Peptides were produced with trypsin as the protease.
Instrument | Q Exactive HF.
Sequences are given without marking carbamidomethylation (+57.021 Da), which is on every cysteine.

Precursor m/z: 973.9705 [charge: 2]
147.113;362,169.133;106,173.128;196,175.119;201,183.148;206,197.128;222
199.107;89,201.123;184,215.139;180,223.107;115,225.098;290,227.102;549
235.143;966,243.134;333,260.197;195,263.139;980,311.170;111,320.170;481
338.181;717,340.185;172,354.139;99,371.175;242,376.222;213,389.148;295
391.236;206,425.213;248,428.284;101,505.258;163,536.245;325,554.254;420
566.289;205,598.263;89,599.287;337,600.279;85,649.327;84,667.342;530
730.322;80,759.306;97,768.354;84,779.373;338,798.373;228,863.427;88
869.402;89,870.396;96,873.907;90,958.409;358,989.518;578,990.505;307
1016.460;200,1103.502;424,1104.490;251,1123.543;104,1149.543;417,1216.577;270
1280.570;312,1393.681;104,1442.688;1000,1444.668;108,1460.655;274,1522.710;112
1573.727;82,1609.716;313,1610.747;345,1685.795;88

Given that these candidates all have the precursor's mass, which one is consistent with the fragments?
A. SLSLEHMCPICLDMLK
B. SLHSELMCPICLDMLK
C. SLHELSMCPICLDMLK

The answer is B.

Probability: 0.90
Peak assignments:
338.181	b3
989.518	y8
667.342	b6
320.170	b3-H2O
554.254	b5
1149.543	y9
147.113	y1
958.409	b8
779.373	y6
599.287	int(PICLD)
536.245	b5-H2O
1609.716	y13
1280.570	y10
389.148	int(CLD)
425.213	b4
371.175	int(CPI)
798.373	b7
391.236	y3
173.128	a2
260.197	y2
201.123	b2
1522.710	y12
1393.681	y11
354.139	int(HSE)
873.907	y14 2+
649.327	b6-H2O
730.322	int(PICLDM)